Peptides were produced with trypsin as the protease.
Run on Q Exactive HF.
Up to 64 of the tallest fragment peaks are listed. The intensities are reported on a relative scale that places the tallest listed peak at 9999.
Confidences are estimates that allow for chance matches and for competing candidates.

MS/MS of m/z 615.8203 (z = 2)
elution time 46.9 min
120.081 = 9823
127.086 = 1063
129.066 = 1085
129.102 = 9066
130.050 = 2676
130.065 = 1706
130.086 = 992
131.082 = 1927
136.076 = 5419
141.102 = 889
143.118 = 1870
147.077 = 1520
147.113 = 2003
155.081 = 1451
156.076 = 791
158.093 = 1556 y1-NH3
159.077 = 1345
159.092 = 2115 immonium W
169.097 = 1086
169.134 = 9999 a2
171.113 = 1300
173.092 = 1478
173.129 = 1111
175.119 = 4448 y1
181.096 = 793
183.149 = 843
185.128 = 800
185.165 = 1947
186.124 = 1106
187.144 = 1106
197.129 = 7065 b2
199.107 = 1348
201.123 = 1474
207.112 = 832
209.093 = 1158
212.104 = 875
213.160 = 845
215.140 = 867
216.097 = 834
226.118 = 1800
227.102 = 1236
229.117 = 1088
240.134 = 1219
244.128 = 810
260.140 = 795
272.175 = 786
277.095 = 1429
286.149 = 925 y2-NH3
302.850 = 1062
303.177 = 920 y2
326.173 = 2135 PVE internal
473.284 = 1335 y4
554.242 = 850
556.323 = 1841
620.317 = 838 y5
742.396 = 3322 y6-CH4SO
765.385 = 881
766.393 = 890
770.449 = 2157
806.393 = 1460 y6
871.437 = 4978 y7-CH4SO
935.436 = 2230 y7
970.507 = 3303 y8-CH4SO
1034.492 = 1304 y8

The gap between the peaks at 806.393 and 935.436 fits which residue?
The residue mass of glutamate (E) is 129.043, which matches the gap of 129.043.

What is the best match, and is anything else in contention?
{"VPVEWM(ox)GLQR": 0.99}

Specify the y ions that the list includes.
y1, y2, y4, y5, y6, y7 and y8.

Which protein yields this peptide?
Probable alpha-galactosidase A (aglA, Q4WVZ3, Aspergillus fumigatus), residues 360 to 369 (shared; other genes: 5).

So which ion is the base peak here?
Assignment for m/z 169.134: a2, i.e. the first 2 residues (VP), charge 1+, minus CO.